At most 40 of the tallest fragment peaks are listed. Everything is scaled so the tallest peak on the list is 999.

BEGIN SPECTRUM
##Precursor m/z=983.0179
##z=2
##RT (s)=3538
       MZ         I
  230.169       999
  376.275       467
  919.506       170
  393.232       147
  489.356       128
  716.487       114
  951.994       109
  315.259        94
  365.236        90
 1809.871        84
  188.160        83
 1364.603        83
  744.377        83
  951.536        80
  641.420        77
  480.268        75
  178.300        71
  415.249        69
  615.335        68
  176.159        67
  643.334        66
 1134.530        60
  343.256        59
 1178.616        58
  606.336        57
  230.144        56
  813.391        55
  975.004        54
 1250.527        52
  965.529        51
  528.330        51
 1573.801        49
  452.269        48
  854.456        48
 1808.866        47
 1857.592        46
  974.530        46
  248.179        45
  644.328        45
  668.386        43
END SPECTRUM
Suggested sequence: (tmt)-YSYTSTSDDNLLK(tmt) (99%)
Mods: a TMT 6/10/11-plex tag on the N-terminus and a TMT 6/10/11-plex tag on K13; Monoisotopic mass: 1964.0144 Da; Precursor error: +3.5 ppm; Bond coverage: 8 of 12
Fragment annotation:
- whole tag, 230.17
- a1, 365.24
- y1, 376.28
- b1, 393.23
- a2, 452.27
- b2, 480.27
- y2, 489.36
- a3, 615.34
- b3, 643.33
- y4, 716.49
- b4, 744.38
- b5-H2O, 813.39
- b8, 1134.53

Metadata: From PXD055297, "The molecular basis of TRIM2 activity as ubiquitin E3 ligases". The study's record names Homo sapiens and Mus musculus. Sample conditions: method: TMT isobaric labelling, high pH reversed-phase fractionation, nanoLC-MS/MS DDA; fraction: fraction 11. Peptides were produced with trypsin as the protease. Which fragmentation method? HCD.